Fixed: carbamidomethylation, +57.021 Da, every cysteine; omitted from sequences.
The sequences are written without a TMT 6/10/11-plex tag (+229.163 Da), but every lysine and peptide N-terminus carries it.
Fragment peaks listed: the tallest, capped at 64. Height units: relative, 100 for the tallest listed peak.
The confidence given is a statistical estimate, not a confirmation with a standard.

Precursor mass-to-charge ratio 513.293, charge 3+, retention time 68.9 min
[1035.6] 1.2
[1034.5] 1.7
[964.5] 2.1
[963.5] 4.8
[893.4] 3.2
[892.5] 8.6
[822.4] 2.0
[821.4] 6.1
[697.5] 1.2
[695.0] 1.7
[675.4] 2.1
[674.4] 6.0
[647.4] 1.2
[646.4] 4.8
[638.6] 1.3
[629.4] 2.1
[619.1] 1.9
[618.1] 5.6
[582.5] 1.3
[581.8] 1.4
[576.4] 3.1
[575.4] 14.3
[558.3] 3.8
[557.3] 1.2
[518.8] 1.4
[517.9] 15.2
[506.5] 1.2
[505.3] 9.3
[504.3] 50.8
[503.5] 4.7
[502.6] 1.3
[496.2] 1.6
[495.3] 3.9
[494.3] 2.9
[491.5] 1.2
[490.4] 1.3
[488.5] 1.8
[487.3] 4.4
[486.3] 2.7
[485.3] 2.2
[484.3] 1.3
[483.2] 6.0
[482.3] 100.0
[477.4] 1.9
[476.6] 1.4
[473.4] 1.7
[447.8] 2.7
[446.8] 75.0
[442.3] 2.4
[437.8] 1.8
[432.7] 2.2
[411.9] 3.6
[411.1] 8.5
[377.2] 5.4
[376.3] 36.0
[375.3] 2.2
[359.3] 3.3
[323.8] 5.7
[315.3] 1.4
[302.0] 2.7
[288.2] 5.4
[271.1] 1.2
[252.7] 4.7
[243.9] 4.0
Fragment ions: 252.7 = y2++; 288.2 = y3++; 323.8 = y4++; 376.3 = y1+; 377.2 = y1+ iso1; 411.1 = b5++; 432.7 = y6++; 446.8 = b6++; 482.3 = b7++; 486.3 = y2-H2O+; 487.3 = y2-NH3+; 488.5 = y2-NH3+ iso1; 504.3 = y2+; 505.3 = y2+ iso1; 517.9 = b8++; 558.3 = y3-NH3+; 575.4 = y3+; 576.4 = y3+ iso1; 629.4 = y4-NH3+; 646.4 = y4+; 647.4 = y4+ iso1; 674.4 = b4+; 675.4 = b4+ iso1; 821.4 = b5+; 822.4 = b5+ iso1; 892.5 = b6+; 893.4 = b6+ iso1; 963.5 = b7+; 964.5 = b7+ iso1
Candidate: SDEIFAAAQK (99%)
Chemical formula: C63[13C]8H114N14[15N]2O21 | Calculated monoisotopic mass: 1536.8554 Da | Intensity explained: 83% | Backbone bonds with an ion: 6 of 9 | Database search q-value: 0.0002 | Precursor neutral mass: 1536.857 Da | Order not fixed by the main ion series: S1-I4

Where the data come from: Taxon: Synechococcus elongatus PCC 7942 = FACHB-805. Sample conditions: strain: PCC 7942; time: dawn; extract: soluble supernatant fraction. The proteins underwent trypsin digestion. Measured on Orbitrap Fusion Lumos (CID). MS2 resolution: low (0.5 m/z tolerance).